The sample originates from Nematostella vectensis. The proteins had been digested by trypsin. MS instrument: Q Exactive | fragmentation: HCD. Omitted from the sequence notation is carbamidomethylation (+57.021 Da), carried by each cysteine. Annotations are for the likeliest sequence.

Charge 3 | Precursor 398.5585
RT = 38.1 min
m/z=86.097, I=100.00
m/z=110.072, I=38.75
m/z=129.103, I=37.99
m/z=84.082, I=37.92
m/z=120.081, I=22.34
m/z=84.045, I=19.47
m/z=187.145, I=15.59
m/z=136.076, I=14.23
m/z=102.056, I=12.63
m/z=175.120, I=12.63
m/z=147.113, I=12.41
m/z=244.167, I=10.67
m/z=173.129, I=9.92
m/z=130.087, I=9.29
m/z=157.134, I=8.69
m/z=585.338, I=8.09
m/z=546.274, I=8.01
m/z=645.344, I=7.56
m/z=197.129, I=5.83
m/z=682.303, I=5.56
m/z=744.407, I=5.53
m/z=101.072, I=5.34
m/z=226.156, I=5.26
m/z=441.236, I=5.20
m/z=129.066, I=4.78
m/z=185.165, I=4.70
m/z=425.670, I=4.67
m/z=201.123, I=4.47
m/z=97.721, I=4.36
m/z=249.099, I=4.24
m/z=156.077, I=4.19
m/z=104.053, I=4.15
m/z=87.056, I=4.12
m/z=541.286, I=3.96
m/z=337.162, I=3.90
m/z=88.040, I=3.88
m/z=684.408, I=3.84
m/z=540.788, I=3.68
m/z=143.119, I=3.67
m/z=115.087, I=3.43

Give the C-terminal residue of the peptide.
Lysine, symbol K.

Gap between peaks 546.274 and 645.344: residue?
A difference of 99.070 is observed; it matches valine (V), residue mass 99.068.

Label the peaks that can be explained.
147.113 -> y1 | 244.167 -> y2 | 546.274 -> y5 | 645.344 -> y6 | 744.407 -> y7 | 441.236 -> y8^2+ | 540.788 -> y10^2+ | 129.103 -> y1-H2O | 130.087 -> y1-NH3 | 226.156 -> y2-H2O | 157.134 -> a2 | 337.162 -> AQH internal | 84.045 -> Q-NH3 immonium | 84.082 -> K-NH3 immonium | 86.097 -> L/I immonium | 87.056 -> N immonium | 101.072 -> Q immonium | 104.053 -> M immonium | 110.072 -> H immonium | 541.286 -> y10^2+ isotope

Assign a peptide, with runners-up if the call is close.
LAQHVVGMNPK (prob. 99%)